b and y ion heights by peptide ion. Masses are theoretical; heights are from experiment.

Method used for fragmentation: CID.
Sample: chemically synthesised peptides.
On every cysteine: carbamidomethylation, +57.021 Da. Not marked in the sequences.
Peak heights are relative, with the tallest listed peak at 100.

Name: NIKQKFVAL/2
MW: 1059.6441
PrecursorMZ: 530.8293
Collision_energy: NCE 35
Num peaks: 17
203.139 27 y2
228.134 38 b2
302.207 5 y3
356.229 5 b3
417.266 81 y7++
429.763 43 b7++
449.276 8 y4
465.282 65 b8++
473.808 54 y8++
484.288 16 b4
577.371 16 y5
612.383 16 b5
705.429 49 y6
759.451 16 b6
833.524 100 y7
858.520 46 b7
929.557 5 b8

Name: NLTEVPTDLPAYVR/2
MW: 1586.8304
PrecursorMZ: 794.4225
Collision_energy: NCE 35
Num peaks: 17
329.182 1 b3
458.225 5 b4
557.293 29 b5
605.341 12 y5
654.346 1 b6
680.859 3 y12++
718.425 5 y6
833.452 1 y7
870.420 2 b8
934.499 1 y8
983.504 6 b9
1031.552 100 y9
1130.620 11 y10
1259.663 5 y11
1314.658 2 b12
1360.711 4 y12
1413.726 1 b13

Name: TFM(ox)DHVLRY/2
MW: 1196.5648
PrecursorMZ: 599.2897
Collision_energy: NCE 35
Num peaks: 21
182.081 4 y1
249.123 9 b2
338.182 27 y2
344.200 8 y5++
374.160 1 b6++
396.159 2 b3
401.714 3 y6++
430.702 2 b7++
451.266 46 y3
475.232 64 y7++
508.753 100 b8++
511.186 9 b4
548.766 24 y8++
550.335 33 y4
648.245 12 b5
687.394 28 y5
747.313 19 b6
802.421 24 y6
860.397 16 b7
949.456 27 y7
1016.498 5 b8

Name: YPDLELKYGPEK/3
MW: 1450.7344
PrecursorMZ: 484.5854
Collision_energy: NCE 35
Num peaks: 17
147.113 3 y1
261.123 3 b2
297.150 2 y5++
373.208 1 y3
376.150 2 b3
417.740 38 y7++
430.230 32 y4
538.803 8 y9++
593.293 11 y5
596.316 43 y10++
618.277 12 b5
644.843 100 y11++
653.322 4 b11++
721.388 1 y6
731.361 3 b6
834.472 2 y7
859.456 1 b7

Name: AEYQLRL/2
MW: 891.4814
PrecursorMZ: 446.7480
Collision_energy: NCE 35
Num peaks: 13
132.102 3 y1
201.087 38 b2
288.203 16 y2
346.708 46 y5++
364.150 12 b3
381.201 66 b6++
401.287 21 y3
411.229 4 y6++
492.209 7 b4
529.346 25 y4
605.293 7 b5
692.409 100 y5
761.394 27 b6

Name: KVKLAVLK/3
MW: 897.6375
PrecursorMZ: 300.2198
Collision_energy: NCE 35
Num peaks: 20
130.602 1 y2++
147.113 18 y1
178.636 1 b3++
180.136 6 y3++
215.655 12 y4++
228.171 17 b2
235.178 10 b4++
260.197 32 y2
270.697 18 b5++
272.197 37 y5++
320.231 6 b6++
336.244 12 y6++
356.266 13 b3
359.265 46 y3
376.773 52 b7++
385.779 100 y7++
430.302 29 y4
469.350 2 b4
540.387 2 b5
543.386 9 y5

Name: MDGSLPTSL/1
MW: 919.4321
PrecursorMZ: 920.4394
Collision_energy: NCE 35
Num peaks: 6
417.234 100 y4
504.212 5 b5
530.318 7 y5
674.372 4 y7
702.313 6 b7
789.399 13 y8

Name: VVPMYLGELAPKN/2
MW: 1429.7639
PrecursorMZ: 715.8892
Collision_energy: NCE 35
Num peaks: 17
358.208 18 y3
429.246 7 y4
542.330 2 y5
590.301 1 b5
616.821 100 y11++
649.862 1 b12++
666.355 1 y12++
671.372 3 y6
703.385 3 b6
728.394 5 y7
760.406 1 b7
841.478 2 y8
889.449 1 b8
1002.533 8 b9
1004.541 6 y9
1073.570 26 b10
1232.634 9 y11